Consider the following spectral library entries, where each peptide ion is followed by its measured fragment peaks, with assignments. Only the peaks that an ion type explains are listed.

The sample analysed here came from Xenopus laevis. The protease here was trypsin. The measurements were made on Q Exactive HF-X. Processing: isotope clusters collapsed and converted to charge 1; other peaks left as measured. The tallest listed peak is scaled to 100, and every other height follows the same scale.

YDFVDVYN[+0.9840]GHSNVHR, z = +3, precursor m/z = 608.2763
110.071;8 H immonium | 120.081;62 F immonium | 136.076;100 Y immonium
175.119;15 y1 | 187.108;16 VD-CO internal | 215.103;13 VD internal
219.149;18 FV-CO internal | 235.107;9 DF-CO internal | 247.144;7 FV internal
251.102;25 a2 | 263.103;10 DF internal | 279.097;45 b2
312.177;7 y2 | 314.170;4 VDV internal | 362.170;19 DFV internal
411.247;2 y3 | 426.166;12 b3 | 452.213;4 y8-H2O++
477.198;6 DFVD internal | 525.288;6 y4 | 612.320;18 y5
749.380;16 y6 | 806.401;46 y7 | 904.404;5 y8-NH3
921.427;90 y8 | 1066.476;14 y9-H2O | 1084.491;70 y9
1183.560;17 y10 | 1280.570;7 y11-H2O | 1298.587;33 y11
1379.644;3 y12-H2O | 1397.651;7 y12 | 1544.723;4 y13
Estimated confidence: very strong

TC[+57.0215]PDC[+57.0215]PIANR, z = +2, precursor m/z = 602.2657
133.043;4 C(cam) immonium | 175.119;5 y1 | 185.092;3 PD-CO internal
213.087;6 PD internal | 234.090;10 a2 | 262.085;19 b2
272.135;1 y2-NH3 | 289.161;1 y2 | 360.198;4 y3
365.686;3 y6++ | 373.117;9 C[+57.0215]PD internal | 473.281;2 y4
553.308;2 y5-NH3 | 570.335;26 y5 | 583.252;1 PDC[+57.0215]PI internal
713.342;1 y6-NH3 | 730.365;34 y6 | 845.394;12 y7
925.416;2 y8-NH3 | 942.445;100 y8 | 1102.476;3 y9
Estimated confidence: very strong